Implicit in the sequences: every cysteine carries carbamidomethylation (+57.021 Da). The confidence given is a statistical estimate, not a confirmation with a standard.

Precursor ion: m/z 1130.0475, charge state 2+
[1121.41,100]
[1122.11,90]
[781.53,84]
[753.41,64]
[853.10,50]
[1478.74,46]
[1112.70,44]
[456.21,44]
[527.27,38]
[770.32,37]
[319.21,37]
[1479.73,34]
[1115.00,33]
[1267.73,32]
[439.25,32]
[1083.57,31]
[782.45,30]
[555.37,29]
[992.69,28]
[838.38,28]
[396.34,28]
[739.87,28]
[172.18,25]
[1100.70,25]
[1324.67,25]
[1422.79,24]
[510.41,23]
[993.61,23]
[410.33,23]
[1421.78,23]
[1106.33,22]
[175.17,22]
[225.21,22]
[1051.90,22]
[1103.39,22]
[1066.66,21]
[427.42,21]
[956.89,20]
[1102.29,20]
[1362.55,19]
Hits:
* AGAGR[Methyl]GAPEGPGPSGGAQGGSIHSGR (prob. 0.35)
* another sequence or form (prob. 0.65)
Precursor neutral mass: 2258.080 Da
Assignments: a3 at 172.18, y1 at 175.17, y3 at 319.21, b5-NH3 at 410.33, b5 at 427.42, y4-NH3 at 439.25, y4 at 456.21, a7 at 527.27, b7 at 555.37, y17(2+) at 739.87, a9 or y8-NH3 at 753.41, y8 at 770.32, b9 at 781.53, b9+i at 782.45, b10 at 838.38, y19(2+) at 853.10, b12 at 992.69, y12 at 1083.57, precursor-H2O(2+) at 1121.41, y14 at 1267.73, y15 at 1324.67, y16 at 1421.78, y16+i at 1422.79, y17 at 1478.74, y17+i at 1479.73

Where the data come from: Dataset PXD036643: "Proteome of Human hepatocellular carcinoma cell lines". The sample comes from Homo sapiens. Sample details: run type: fraction series; strain: HCCLM3; material: cultured cells; health: hepatocellular carcinoma; medium: DMEM with 10% fetal bovine serum; extract: whole-cell lysate tryptic peptides, high-pH reversed-phase fractionated; fraction: 3. Proteins were proteolysed with trypsin. Data were collected with HCD fragmentation on Q Exactive HF. MS2 resolution: low (0.5 m/z tolerance).